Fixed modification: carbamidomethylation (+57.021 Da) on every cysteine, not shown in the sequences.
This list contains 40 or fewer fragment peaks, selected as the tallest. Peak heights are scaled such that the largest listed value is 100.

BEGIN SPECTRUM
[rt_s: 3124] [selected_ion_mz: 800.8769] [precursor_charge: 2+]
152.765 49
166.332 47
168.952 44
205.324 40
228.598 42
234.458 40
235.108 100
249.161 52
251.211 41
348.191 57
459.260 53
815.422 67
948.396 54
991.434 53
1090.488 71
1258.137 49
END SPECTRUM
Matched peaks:
991.434: y8
1090.488: y9
235.108: b2
348.191: b3
Candidate peptides:
1) AYIYVDENDNEKK - 0.80

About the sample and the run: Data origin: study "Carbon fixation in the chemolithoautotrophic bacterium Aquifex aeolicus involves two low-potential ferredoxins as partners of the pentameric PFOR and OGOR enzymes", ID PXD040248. The biological material was derived from Aquifex aeolicus. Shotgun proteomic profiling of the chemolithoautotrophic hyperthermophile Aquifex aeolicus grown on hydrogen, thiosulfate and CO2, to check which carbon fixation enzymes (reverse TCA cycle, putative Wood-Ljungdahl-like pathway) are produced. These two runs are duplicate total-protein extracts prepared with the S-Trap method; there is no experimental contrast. Recorded for this sample: strain: VF5; material: cells; medium: SME mineral medium with thiosulfate under H2/CO2; time: late exponential phase; extract: total protein extract (5% SDS), S-Trap digestion. Proteolytic enzyme: trypsin. Instrument: Q Exactive, HCD.